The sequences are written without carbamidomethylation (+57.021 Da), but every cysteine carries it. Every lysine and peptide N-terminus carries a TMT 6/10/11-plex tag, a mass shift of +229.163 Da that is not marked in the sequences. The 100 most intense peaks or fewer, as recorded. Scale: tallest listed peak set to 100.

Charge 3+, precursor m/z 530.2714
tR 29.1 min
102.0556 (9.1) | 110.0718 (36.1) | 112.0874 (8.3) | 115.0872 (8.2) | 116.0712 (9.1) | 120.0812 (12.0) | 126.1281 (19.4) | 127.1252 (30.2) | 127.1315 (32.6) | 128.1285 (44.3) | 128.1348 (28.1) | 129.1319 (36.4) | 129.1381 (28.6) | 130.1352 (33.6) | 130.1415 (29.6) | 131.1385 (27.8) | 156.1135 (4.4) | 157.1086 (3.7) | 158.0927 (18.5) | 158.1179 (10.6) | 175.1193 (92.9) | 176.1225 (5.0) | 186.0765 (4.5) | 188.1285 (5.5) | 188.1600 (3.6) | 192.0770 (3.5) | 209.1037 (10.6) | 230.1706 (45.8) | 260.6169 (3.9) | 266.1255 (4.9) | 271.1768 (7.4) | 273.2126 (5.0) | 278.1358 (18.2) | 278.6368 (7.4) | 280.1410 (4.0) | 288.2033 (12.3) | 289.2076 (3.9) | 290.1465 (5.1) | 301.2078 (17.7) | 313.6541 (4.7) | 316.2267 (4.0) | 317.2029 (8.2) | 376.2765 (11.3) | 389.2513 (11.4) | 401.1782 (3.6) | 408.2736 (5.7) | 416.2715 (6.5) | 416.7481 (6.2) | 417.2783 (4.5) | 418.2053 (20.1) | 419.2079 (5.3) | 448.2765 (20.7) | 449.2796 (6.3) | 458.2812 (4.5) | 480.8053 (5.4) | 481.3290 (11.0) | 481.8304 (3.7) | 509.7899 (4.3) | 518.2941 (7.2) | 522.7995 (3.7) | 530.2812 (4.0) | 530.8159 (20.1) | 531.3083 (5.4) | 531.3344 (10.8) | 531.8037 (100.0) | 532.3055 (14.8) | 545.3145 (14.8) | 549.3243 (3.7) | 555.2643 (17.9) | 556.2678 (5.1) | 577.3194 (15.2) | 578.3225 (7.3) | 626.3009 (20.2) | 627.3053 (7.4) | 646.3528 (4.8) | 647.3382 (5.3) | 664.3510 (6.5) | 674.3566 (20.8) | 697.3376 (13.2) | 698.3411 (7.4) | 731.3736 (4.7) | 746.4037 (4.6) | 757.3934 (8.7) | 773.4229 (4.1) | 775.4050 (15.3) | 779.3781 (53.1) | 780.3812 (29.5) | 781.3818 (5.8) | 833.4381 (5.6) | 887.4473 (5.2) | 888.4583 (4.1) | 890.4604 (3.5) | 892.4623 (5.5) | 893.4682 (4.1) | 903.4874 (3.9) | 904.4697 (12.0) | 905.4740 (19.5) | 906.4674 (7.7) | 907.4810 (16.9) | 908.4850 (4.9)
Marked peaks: y(1) +R (175.1193); y(2) +D (290.1465); y(3) +Q (418.2053); y(4) +H (555.2643); y(4)++ (278.1358); y(5) +A (626.3009); y(5)++ (313.6541); y(6) +A (697.3376); b(1) +A (301.2078); b(2) +F (448.2765); b(3) +E (577.3194); b(4) +S (664.3510); b(5) +D (779.3781); b(6) +L (892.4623); y(1)-H2O (157.1086); y(1)-NH3 (158.0927); y(3)-NH3 (401.1782); a(1) (273.2126); a(3) (549.3243); int. AH (209.1037); int. HQ (266.1255); int. AAH (280.1410); Imm-E (102.0556); Imm-H (110.0718); Imm-R-NH3 (112.0874); Imm-F (120.0812); intact tag (230.1706); reporter (126.1281); reporter (127.1252); reporter (127.1315); reporter (128.1285); reporter (128.1348); reporter (129.1319); reporter (129.1381); reporter (130.1352); reporter (130.1415); reporter (131.1385); y(1) M+1 (176.1225); y(4)++ M+1 (278.6368); y(3) M+1 (419.2079); b(2) M+1 (449.2796); y(4) M+1 (556.2678); b(3) M+1 (578.3225); y(5) M+1 (627.3053); y(6) M+1 (698.3411); b(5) M+1 (780.3812); b(5) M+2 (781.3818); b(6) M+1 (893.4682)
Peptide candidates:
1) AFESDLAAHQDR 0.99
Mods: only the fixed ones
Calculated monoisotopic mass: 1587.7844 Da
Explained intensity: 64%
Order not fixed by the main ion series: none

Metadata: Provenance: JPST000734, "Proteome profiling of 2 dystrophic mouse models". The biological source of the sample is Mus musculus. Conditions of this sample: strain: C57BL/6 background; material: tibialis anterior muscle; health: mixed: healthy and Duchenne muscular dystrophy models; time: 16 weeks of age; multiplexed genotypes: wild type, mdx, mdx52 (3 mice each); fraction: IEF fraction 46. enzyme=trypsin. Fragmentation by HCD; spectra measured on Q Exactive.